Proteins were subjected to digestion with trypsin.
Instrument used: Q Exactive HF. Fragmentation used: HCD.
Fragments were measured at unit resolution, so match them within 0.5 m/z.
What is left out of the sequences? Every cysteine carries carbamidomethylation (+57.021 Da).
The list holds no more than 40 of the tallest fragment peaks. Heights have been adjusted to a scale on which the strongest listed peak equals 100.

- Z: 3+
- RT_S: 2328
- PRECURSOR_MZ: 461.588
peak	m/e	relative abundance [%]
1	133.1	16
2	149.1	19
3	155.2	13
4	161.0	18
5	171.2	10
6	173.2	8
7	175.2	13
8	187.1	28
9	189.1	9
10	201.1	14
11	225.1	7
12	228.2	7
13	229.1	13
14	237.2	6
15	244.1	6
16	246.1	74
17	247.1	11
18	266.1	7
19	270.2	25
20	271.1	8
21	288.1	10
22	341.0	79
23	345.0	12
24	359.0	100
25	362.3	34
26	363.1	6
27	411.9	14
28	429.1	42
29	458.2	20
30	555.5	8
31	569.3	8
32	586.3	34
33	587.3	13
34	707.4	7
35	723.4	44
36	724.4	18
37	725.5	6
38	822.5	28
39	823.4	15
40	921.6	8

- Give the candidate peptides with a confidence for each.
  CISTVVHQGLIR, 99%

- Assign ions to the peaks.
  133.1: a1, 175.2: y1, 201.1: y3^2, 246.1: a2, 270.2: y2-H2O, 288.1: y2, 362.3: y6^2, 411.9: y7^2, 458.2: y4, 555.5: y10^2, 569.3: y5-NH3, 586.3: y5, 587.3: y5 iso1, 723.4: y6, 724.4: y6 iso1, 822.5: y7, 823.4: y7 iso1, 921.6: y8